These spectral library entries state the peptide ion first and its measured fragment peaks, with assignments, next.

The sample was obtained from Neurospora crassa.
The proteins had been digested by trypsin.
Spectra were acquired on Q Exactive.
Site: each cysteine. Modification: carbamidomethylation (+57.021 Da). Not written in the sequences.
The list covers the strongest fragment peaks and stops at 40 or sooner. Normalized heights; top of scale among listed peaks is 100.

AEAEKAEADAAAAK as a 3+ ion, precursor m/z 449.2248
"102.056","40" immonium E
"110.072","10"
"115.087","9"
"120.081","14"
"129.103","100" y1-H2O
"130.087","15" y1-NH3
"136.076","4"
"147.113","20" y1
"155.082","33"
"157.097","3"
"158.092","4"
"166.114","4"
"173.092","78" a2
"175.119","13"
"200.140","6" y2-H2O
"201.087","32" b2
"218.151","20" y2
"240.135","19"
"258.108","4" ADA internal
"272.124","3" b3
"289.188","15" y3
"329.147","3" ADAA internal
"329.184","4" AEK internal
"346.182","4"
"360.225","11" y4
"400.220","7" AEKA internal
"431.263","16" y5
"458.190","3"
"473.252","13" y10++
"476.948","3"
"529.221","5"
"546.287","12" y6
"549.805","9"
"550.295","8"
"617.327","12" y7
"670.368","4"
"717.712","7"
"728.355","3" y8-H2O
"746.366","10" y8
"817.407","23" y9
Est. probability: 99%